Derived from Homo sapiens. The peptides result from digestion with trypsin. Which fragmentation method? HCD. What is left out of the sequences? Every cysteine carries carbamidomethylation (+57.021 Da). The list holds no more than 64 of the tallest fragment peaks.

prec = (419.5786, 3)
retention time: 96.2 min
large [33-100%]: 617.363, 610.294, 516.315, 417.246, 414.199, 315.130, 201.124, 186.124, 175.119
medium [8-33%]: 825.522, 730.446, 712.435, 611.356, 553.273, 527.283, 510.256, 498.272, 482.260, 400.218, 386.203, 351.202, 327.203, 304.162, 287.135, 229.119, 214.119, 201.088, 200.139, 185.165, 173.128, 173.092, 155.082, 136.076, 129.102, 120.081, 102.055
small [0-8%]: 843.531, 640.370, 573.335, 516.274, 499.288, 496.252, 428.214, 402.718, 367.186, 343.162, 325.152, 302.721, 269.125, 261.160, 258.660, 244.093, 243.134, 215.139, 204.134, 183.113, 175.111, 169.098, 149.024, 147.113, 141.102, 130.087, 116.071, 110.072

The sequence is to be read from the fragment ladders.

From precursor m/z 419.5786 and charge 3+, the neutral mass comes to 1255.714 Da.

Starting from water plus a proton (19.018), the y series reads from the C-terminus:
y1 175.119: +156.101 = R
y2 304.162: +129.043 = E
y3 417.246: +113.084 = L/I
y4 516.315: +99.069 = V
y5 617.363: +101.048 = T
y6 730.446: +113.083 = L/I
y7 843.531: +113.085 = L/I
Last y -> MH+ (whole peptide): 413.19 = a gap (residues unknown)

The b-ion series, read from the N-terminus, with a start of 1.007 (one proton):
b2 201.088: +200.081 = a gap that could be A + E
b3 315.130: +114.042 = N
b4 414.199: +99.069 = V
b5 527.283: +113.084 = L/I
b6 640.370: +113.087 = L/I

Sequence with mass gaps: (200.081 Da)NVLLTVLER. Mass does not tell L from I, so L stands for either.

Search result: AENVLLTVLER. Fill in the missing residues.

200.081: AE, 200.080 by calculation
Peptide mass: 1255.714 Da (calculated).

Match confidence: confident, 99%
Labelled peaks:
imm. E 102.06
a2 173.09
int(TV-28) 173.13
y1 175.12
int(TV-18) 183.11
int(NV-28) 186.12
b2 201.09
int(TV) 201.12
int(NV) 214.12
int(LT) 215.14
int(LE) 243.13
int(EN) 244.09
y4^2 258.66
a3 287.14
y2 304.16
b3 315.13
int(ENV-18) 325.15
int(NVL) 327.20
int(ENV) 343.16
a4 386.20
y3-17 400.22
b4 414.20
y3 417.25
y4-17 499.29
b5-17 510.26
y4 516.32
b5 527.28
y5 617.36
b6 640.37
y6-18 712.44
y6 730.45
y7-18 825.52
y7 843.53